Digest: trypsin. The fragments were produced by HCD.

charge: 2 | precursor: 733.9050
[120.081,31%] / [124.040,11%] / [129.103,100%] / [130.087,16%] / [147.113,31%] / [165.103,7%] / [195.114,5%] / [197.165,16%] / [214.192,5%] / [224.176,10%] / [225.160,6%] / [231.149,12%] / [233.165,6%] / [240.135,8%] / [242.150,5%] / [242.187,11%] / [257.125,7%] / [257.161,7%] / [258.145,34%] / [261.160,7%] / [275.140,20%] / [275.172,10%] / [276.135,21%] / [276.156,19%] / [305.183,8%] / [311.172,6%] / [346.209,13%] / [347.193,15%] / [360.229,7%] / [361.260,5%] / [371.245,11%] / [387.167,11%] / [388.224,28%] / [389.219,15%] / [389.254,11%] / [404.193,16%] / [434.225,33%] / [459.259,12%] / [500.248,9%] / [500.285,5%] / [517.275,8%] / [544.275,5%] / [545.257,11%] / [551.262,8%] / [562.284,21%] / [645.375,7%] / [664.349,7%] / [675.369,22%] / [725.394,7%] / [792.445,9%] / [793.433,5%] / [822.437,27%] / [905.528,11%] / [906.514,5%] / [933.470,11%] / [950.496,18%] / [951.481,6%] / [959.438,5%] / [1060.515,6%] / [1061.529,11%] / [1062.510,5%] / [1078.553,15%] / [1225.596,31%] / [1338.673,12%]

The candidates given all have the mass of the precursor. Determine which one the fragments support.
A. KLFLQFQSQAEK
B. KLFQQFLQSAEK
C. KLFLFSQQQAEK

Result: B, KLFQQFLQSAEK.

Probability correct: 99%
Identified fragments:
y1 147.113
y2 276.156
y3 347.193
y4 434.225
y5 562.284
y6 675.369
y7 822.437
y8 950.496
y9 1078.553
b2 242.187
b3 389.254
b5 645.375
b6 792.445
b7 905.528
y1-H2O 129.103
y1-NH3 130.087
y2-H2O 258.145
y5-H2O 544.275
y5-NH3 545.257
y8-NH3 933.470
y9-NH3 1061.529
b2-H2O 224.176
b2-NH3 225.160
b3-H2O 371.245
b4-NH3 500.285
a2 214.192
a3 361.260
prec-NH3^2 725.394
internal LF-CO 233.165
internal LQ 242.150
internal QQ 257.125
internal LF 261.160
internal FQ 276.135
internal LFQ 389.219
internal FQQ 404.193
internal LFQQ 517.275
internal FQQF 551.262
immonium F 120.081